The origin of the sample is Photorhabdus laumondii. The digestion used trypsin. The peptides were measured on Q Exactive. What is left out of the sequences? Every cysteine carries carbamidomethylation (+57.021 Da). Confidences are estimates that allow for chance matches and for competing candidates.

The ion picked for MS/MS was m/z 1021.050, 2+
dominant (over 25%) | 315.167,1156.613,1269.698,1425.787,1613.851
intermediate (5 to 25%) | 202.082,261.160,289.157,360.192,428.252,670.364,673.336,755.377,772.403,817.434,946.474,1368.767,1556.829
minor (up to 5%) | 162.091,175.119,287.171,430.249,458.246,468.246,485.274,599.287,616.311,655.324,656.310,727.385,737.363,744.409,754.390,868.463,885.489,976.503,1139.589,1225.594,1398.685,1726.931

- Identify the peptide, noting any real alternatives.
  {"SNLIGMGVLPLEFPQGVNR": "99%"}

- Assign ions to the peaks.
  175.119 y1+, 202.082 b2+, 287.171 a3+, 315.167 b3+, 428.252 b4+, 468.246 b5-NH3+, 485.274 b5+, 599.287 b6-NH3+, 616.311 b6+, 655.324 b7-H2O+, 656.310 b7-NH3+, 670.364 y6+, 673.336 b7+, 744.409 a8+, 754.390 b8-H2O+, 755.377 b8-NH3+, 772.403 b8+, 817.434 y7+, 868.463 b9-NH3+, 885.489 b9+, 946.474 y8+, 1139.589 y10-NH3+, 1156.613 y10+, 1269.698 y11+, 1368.767 y12+, 1425.787 y13+, 1556.829 y14+, 1613.851 y15+, 1726.931 y16+

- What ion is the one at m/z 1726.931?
  At m/z 1726.931: y16+, corresponding to the last 16 residues (IGMGVLPLEFPQGVNR), charge 1+.